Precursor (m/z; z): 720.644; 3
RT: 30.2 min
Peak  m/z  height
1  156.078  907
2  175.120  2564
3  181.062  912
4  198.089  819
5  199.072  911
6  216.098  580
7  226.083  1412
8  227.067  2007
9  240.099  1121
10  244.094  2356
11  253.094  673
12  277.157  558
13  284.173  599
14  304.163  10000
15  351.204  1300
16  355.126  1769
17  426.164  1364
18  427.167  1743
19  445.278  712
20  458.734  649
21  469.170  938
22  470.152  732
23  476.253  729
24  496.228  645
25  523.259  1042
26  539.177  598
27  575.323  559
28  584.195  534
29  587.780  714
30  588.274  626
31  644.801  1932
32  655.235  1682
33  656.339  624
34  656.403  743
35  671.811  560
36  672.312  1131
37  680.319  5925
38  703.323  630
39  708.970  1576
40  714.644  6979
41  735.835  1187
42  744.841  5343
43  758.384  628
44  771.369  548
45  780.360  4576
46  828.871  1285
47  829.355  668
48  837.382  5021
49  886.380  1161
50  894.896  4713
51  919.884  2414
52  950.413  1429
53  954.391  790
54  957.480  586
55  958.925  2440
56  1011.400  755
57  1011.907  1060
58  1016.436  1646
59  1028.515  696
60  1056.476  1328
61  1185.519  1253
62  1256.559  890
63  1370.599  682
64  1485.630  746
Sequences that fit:
* QDQDNAEANEEQVGRGDER	0.99
Molecular formula: C82H130N30O39 | Theoretical neutral mass: 2158.9111 Da | Share of listed intensity explained: 72% | Bonds covered: 13 of 18
Identified fragments: [(304.163, "y2"), (714.644, "prec-18^3+"), (680.319, "y12^2+"), (744.841, "y13^2+"), (837.382, "y15^2+"), (894.896, "y16^2+"), (780.360, "y14^2+"), (175.120, "y1"), (958.925, "y17^2+"), (919.884, "b17-18^2+"), (244.094, "b2"), (227.067, "b2-17"), (644.801, "y11^2+"), (355.126, "b3-17"), (655.235, "b6-17"), (1016.436, "y18^2+"), (950.413, "y17-17^2+"), (226.083, "b2-18"), (828.871, "y15-17^2+"), (735.835, "y13-18^2+"), (886.380, "y16-17^2+"), (672.312, "y6-17"), (523.259, "y9^2+"), (469.170, "b4-18"), (470.152, "b4-17"), (587.780, "y10^2+"), (458.734, "y8^2+"), (216.098, "a2"), (671.811, "y12-17^2+"), (584.195, "b5-17")]

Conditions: Cleaved with trypsin. The peptide ions were fragmented by HCD; the mass spectrometer was Orbitrap Fusion.